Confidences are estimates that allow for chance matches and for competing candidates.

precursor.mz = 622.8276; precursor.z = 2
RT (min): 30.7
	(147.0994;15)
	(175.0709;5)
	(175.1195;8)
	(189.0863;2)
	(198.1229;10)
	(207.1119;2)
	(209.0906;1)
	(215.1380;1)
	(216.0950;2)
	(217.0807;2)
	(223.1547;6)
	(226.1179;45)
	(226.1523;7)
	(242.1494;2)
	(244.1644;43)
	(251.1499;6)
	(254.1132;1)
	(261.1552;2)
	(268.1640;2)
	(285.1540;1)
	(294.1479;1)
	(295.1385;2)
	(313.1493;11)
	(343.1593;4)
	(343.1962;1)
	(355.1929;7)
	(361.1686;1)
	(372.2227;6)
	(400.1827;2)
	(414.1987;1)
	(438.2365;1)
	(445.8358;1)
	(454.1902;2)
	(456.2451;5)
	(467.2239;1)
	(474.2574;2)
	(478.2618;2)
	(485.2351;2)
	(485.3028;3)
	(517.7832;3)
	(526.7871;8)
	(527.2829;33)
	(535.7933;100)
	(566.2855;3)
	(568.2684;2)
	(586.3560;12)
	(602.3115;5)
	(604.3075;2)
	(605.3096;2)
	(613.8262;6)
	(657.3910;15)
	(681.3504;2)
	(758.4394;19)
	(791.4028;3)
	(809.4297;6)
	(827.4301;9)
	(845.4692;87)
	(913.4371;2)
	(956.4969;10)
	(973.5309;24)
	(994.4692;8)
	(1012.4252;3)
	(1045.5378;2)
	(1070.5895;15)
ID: SSPQSTATLQPK, firm, 99%
Precursor mass error: -0.1 ppm
Explained intensity: 80%
Residues whose order the peaks leave open: P11-K12
Labelled peaks: b2+ (175.0709), int. ST (189.0863), int. PQ-CO (198.1229), int. TL (215.1380), int. PQ (226.1179), y2-H2O+ (226.1523), int. LQ (242.1494), y2+ (244.1644), b3-H2O+ (254.1132), int. SPQ-H2O (295.1385), int. SPQ (313.1493), int. TLQ (343.1962), y3-NH3+ (355.1929), int. STAT (361.1686), y3+ (372.2227), b4+ (400.1827), int. PQST (414.1987), y9-H2O++ (478.2618), int. PQSTA (485.2351), y4+ (485.3028), y10-H2O++ (526.7871), y10-NH3++ (527.2829), y10++ (535.7933), y5+ (586.3560), p-H2O++ (613.8262), y6+ (657.3910), y7+ (758.4394), y8+ (845.4692), y9-NH3+ (956.4969), y9+ (973.5309), y10+ (1070.5895)

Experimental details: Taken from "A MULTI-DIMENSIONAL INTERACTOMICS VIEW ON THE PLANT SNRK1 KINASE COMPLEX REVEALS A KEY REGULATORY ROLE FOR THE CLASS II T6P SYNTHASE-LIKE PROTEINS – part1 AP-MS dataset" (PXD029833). The sample comes from Arabidopsis thaliana. The proteins were cleaved with trypsin.